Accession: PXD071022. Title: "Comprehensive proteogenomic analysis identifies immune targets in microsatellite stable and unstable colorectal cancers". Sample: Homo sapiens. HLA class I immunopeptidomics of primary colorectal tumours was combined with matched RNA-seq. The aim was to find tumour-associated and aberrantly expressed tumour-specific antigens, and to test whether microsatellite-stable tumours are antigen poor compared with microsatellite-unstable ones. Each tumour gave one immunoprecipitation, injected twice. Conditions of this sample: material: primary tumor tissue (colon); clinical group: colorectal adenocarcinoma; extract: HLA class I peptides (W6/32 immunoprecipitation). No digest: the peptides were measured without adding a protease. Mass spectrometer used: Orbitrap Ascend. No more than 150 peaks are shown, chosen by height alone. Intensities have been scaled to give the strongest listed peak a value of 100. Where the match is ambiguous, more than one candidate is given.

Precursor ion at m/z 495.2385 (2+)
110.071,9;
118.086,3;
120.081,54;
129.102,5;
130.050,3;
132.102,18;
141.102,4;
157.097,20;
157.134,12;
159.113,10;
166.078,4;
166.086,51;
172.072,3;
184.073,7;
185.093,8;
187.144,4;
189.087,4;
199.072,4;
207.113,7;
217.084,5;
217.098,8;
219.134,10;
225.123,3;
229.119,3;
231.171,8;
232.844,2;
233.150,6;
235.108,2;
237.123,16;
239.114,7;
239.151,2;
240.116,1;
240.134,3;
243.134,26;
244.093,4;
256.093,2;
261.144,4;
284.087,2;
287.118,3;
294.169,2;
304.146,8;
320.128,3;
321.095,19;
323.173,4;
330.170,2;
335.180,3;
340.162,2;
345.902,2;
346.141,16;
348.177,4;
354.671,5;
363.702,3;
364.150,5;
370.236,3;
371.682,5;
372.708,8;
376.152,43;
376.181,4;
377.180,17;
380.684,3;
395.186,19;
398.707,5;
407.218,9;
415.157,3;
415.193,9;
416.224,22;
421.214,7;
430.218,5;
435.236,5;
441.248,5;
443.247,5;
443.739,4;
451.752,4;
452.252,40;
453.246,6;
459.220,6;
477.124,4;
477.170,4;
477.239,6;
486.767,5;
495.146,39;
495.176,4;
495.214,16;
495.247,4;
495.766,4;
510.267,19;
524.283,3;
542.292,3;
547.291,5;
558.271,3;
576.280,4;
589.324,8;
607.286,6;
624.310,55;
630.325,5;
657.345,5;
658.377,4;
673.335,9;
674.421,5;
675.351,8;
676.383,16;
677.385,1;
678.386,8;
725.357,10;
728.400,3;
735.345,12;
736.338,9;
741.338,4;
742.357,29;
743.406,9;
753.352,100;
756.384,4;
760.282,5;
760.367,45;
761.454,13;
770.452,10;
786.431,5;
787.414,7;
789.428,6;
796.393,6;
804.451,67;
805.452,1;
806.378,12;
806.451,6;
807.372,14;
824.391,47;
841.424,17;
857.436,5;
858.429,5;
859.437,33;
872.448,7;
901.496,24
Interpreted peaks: 166.086 y1, 237.123 y2, 239.114 b2, 340.162 b3, 453.246 b4, 510.267 b5, 624.310 b6, 753.352 b7, 377.180 b7++, 824.391 b8, 435.236 b4-H2O, 607.286 b6-NH3, 304.146 b6-NH3++, 735.345 b7-H2O, 806.378 b8-H2O, 807.372 b8-NH3, 725.357 a7, 796.393 a8, 110.071 immonium H, 120.081 immonium F, 240.116 b2 13C
Candidates:
#1 HTTLGNEAF | 0.99
Modifications: none
Formula: C43H64N12O15
Monoisotopic mass: 988.4614 Da
Precursor error: +1.0 ppm
Explained intensity: 32%
Backbone bonds with an ion: 7 of 8
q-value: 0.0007
Protein match: Tudor domain-containing protein 7 (TDRD7, Q8NHU6)
Protein positions: 164-172
Organism: Homo sapiens
Measured neutral mass: 988.462 Da
Order not fixed by the main ion series: H1-T2
Looks chimeric with: SPQKTMSVL, 2+, precursor 495.77. Ions: 132.102 y1, 185.093 b2, 231.171 y2, 441.248 b4, 542.292 b5, 673.335 b6, 678.386 y6, 760.367 b7, 859.437 b8